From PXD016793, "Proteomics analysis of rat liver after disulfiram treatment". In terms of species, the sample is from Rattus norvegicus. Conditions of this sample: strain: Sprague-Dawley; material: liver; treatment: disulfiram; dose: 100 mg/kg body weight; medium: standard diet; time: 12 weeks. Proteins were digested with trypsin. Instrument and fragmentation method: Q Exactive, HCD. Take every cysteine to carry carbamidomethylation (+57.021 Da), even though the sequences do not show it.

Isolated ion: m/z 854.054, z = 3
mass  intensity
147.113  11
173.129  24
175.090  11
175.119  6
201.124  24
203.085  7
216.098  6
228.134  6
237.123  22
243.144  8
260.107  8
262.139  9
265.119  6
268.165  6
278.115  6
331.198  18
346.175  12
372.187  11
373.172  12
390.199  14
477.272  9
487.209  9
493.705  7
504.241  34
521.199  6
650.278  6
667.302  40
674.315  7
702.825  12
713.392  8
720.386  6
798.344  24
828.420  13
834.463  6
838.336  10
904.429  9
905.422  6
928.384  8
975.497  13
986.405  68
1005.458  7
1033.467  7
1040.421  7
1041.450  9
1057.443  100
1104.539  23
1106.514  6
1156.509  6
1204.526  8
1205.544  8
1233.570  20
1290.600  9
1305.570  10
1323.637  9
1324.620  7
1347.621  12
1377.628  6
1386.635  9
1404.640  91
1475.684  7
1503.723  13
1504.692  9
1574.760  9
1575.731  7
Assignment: VTYLVHDFEEGGGVAMGMYNQDK
ID confidence: 0.99
Mods: none
Elemental formula: C112H166N28O37S2
Calculated mass: 2559.1410 Da
Share of listed intensity explained: 81%
Bonds covered: 18 of 22
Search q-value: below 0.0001
Order taken from the database: V1-T2, Y3-L4, V5-H6, M16-G17
Identified fragments:
| m/z | ion |
|---|---|
| 147.11 | y1 |
| 173.13 | a2 |
| 175.09 | int AM-CO |
| 201.12 | b2 |
| 203.09 | int AM |
| 228.13 | int GVA |
| 237.12 | int TY-CO |
| 260.11 | int AMG |
| 262.14 | y2 |
| 265.12 | int TY |
| 278.12 | int YN |
| 346.18 | b3-H2O |
| 372.19 | y3-H2O |
| 373.17 | y3-NH3 |
| 390.20 | y3 |
| 477.27 | b4 |
| 487.21 | y4-NH3 |
| 493.71 | y8²⁺ |
| 504.24 | y4 |
| 521.20 | int YNQD |
| 650.28 | y5-NH3 |
| 667.30 | y5 |
| 674.32 | b12²⁺ |
| 702.83 | b13²⁺ |
| 713.39 | b6 |
| 798.34 | y6 |
| 828.42 | b7 |
| 838.34 | y7-NH3 |
| 975.50 | b8 |
| 986.41 | y8 |
| 1040.42 | y9-NH3 |
| 1057.44 | y9 |
| 1104.54 | b9 |
| 1156.51 | y10 |
| 1233.57 | b10 |
| 1290.60 | b11 |
| 1347.62 | b12 |
| 1386.64 | b13-H2O |
| 1404.64 | b13 |
| 1503.72 | b14 |
| 1574.76 | b15 |